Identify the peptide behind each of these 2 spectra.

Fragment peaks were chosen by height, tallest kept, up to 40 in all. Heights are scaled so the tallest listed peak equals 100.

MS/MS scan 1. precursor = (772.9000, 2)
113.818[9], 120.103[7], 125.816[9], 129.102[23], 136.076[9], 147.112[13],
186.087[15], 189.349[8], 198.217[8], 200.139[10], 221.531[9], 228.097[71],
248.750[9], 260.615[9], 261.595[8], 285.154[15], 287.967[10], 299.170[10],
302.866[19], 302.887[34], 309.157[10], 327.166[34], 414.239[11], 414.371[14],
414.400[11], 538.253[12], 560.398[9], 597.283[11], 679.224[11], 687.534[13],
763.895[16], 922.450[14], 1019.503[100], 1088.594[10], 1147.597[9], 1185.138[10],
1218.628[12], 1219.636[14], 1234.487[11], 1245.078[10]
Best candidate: [+42.0106]-ANVAKPGLVDDFEK
Conf.: very strong
Assignments: y(1)-H2O (129.10), y(1) (147.11), int(AK) (200.14), b(2) (228.10), int(NVA) (285.15), a(3) (299.17), b(3)-H2O (309.16), b(3) (327.17), y(4) (538.25), int(PGLVDD) (597.28), prec-H2O(2+) (763.90), y(8) (922.45), y(9) (1019.50), y(10) (1147.60), y(11) (1218.63), y(11) 13C (1219.64)

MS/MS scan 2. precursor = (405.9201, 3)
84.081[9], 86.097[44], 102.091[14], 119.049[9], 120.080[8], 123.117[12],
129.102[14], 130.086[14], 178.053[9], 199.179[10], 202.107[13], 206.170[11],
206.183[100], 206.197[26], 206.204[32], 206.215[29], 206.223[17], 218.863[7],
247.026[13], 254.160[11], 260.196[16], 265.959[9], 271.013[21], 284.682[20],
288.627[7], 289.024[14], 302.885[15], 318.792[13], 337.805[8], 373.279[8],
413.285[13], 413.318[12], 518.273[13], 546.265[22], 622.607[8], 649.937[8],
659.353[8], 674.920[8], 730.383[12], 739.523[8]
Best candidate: PRYELALILK
Conf.: strong
Assignments: Imm-K-NH3 (84.08), Imm-L/I (86.10), y(1)-H2O (129.10), y(1)-NH3 (130.09), b(2) (254.16), y(2) (260.20), y(3) (373.28), a(4) (518.27), b(4) (546.27), b(5) (659.35), b(6) (730.38)

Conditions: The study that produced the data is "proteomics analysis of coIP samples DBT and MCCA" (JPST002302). The sample comes from Mus musculus. The sample: genotype: wild type; treatment: IgG control pull-down. For digestion, trypsin was used. The fragmentation method was HCD, and the measurements were made on Q Exactive.